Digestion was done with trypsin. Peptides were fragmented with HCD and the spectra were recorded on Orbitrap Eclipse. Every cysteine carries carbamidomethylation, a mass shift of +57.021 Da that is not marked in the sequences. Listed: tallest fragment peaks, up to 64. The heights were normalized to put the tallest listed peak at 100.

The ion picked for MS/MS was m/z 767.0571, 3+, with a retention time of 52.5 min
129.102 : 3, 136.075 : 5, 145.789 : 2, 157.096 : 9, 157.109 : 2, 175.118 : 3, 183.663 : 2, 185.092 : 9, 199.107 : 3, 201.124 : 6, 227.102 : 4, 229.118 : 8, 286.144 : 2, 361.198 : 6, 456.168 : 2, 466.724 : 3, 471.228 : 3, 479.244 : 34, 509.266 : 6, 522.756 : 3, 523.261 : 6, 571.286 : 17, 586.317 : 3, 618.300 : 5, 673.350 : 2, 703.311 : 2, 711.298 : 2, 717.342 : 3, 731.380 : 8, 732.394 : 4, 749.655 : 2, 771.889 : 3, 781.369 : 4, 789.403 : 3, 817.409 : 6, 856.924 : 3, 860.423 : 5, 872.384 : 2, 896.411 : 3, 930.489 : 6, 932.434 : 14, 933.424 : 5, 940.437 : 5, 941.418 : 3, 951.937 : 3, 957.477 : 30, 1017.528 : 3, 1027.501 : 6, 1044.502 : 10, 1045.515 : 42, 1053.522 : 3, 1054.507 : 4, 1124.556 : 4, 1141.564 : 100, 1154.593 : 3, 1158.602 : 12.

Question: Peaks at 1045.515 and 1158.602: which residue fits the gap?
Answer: The separation is 113.087, consistent with leucine or isoleucine (L/I) at residue mass 113.084.

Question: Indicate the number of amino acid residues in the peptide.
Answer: Residues: 21.

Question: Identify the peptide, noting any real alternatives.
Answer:
  VEGSSKESAGLIPSPELQEWR (prob. 99%)

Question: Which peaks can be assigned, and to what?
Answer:
y1+	175.12
y2+	361.20
y4+	618.30
y5+	731.38
y6+	860.42
y7+	957.48
y7++	479.24
y8+	1044.50
y8++	522.76
y9+	1141.56
y9++	571.29
b2+	229.12
b3+	286.14
b7+	717.34
b10+	932.43
b10++	466.72
b11+	1045.52
b11++	523.26
b12+	1158.60
y1-H2O+	157.11
b11-H2O+	1027.50
b20-NH3++	1054.51
a2+	201.12
a11+	1017.53
internal PS-CO	157.10
internal PS	185.09
internal PE-CO	199.11
internal PE	227.10